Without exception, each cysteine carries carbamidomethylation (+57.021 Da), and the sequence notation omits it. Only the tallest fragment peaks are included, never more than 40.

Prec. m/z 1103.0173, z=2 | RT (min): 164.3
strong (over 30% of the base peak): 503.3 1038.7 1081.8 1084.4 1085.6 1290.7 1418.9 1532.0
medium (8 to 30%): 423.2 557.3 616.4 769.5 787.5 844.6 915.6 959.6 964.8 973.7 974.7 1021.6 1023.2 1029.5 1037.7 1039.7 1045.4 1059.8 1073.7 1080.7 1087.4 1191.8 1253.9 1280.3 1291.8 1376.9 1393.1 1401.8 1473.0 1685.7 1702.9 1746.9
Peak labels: y4 at 503.3, y5 at 616.4, b7-H2O at 769.5, b7 at 787.5, y7 at 844.6, b8 at 915.6, y8 at 973.7, y8 isotope at 974.7, y18++ at 1038.7, y11 at 1290.7, y11 isotope at 1291.8, y12-NH3 at 1401.8, y12 at 1418.9, y13 at 1532.0, b15 at 1702.9, y15 at 1746.9
Suggested sequence: ETDISQIQGEMEDIIQEAR
Match probability: 99%
Mods: none
Formula: C90H149N25O37S
Monoisotopic mass: 2204.0267 Da
Error: -3.0 ppm
Specificity: one end was not made by the enzyme
Order not shown by the fragments: T2-I4, S5-Q6, G9-M11, D13-I14, Q16-R19

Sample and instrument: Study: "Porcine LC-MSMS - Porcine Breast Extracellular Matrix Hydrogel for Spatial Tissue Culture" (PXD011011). Sampled organism(s): Sus scrofa domesticus. Sample details: material: decellularized breast fatty tissue extracellular matrix. The proteins underwent trypsin digestion. The mass spectrometer used for acquisition was LTQ Orbitrap Elite. Expect fragment mass errors of up to 0.5 m/z.